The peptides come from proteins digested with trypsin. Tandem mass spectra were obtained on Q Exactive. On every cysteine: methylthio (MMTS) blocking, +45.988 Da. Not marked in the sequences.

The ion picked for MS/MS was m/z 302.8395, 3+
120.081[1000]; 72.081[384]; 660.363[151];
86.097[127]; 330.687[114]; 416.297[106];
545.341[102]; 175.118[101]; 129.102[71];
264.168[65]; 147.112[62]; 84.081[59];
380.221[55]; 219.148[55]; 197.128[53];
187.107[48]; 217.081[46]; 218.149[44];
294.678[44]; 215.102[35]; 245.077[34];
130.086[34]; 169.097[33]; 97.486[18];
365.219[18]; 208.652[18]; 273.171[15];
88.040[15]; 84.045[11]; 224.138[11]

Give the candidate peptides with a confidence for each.
1. FVDEIKR [secure]

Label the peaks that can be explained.
ion	m/z
imm. V	72.081
imm. E-H2O	84.045
imm. K-NH3	84.081
imm. L/I	86.097
imm. D	88.040
imm. F	120.081
y1	175.118
int(VD-CO)	187.107
y3++	208.652
int(VD)	215.102
int(DE-CO)	217.081
a2	219.148
int(DE)	245.077
y4-H2O++	264.168
y4++	273.171
y5++	330.687
y6++	380.221
y3	416.297
y4	545.341
y5	660.363